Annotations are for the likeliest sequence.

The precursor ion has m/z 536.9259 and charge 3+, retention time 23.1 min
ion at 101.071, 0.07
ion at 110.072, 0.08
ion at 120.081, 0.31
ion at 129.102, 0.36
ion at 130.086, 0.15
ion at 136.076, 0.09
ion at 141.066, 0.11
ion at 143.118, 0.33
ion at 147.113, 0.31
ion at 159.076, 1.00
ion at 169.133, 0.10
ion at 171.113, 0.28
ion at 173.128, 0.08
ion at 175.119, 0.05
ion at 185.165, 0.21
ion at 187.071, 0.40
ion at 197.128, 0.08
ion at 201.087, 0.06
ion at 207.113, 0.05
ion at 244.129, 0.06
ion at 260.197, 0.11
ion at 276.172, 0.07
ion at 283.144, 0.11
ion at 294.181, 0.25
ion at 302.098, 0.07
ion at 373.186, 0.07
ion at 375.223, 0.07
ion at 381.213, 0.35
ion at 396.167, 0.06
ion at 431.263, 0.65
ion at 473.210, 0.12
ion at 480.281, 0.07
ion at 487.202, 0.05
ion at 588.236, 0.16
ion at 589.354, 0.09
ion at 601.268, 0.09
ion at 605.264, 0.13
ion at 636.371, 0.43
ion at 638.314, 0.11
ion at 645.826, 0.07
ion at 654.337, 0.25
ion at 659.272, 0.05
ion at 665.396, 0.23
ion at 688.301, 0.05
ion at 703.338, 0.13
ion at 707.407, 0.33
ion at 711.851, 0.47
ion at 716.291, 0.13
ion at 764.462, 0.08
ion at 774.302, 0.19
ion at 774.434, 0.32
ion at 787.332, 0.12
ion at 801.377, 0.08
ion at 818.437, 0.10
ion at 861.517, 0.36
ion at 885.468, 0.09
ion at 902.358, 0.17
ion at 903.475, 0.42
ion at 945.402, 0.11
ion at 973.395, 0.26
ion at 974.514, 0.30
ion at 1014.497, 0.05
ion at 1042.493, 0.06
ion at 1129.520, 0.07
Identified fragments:
147.113: y1 +K
294.181: y2 +F
381.213: y3 +S
480.281: y4 +V
636.371: y6 +VG
707.407: y7 +A
654.337: y12(2+)
711.851: y13(2+) +D
187.071: b2 +DA
302.098: b3 +D
659.272: b6 +SRN
774.302: b7 +D
902.358: b8 +Q
973.395: b9 +A
487.202: b9(2+)
129.102: y1-H2O
130.086: y1-NH3
276.172: y2-H2O
818.437: y8-NH3
645.826: y12-NH3(2+)
703.338: y13-NH3(2+)
159.076: a2
945.402: a9
143.118: internal-AV-CO
171.113: internal-AV
244.129: internal-GVS
473.210: internal-DSRN
101.071: imm. Q
120.081: imm. F
Hits:
1. DADSRNDQAVGVSFK - 0.99
PTMs: none; Formula: C66H105N21O26; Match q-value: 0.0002; Protein match: Synemin (SYNM, O15061); Residues: 1492-1506; Taxon: Homo sapiens; Neutral mass: 1607.756 Da

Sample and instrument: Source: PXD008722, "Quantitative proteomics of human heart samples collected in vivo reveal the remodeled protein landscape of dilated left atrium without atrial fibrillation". Organism(s): Homo sapiens. Experimental condition: material: right atrium biopsy; clinical group: mitral valve regurgitation; fraction: 6. Digestion was done with trypsin. The instrument was Q Exactive, and the fragmentation method was HCD.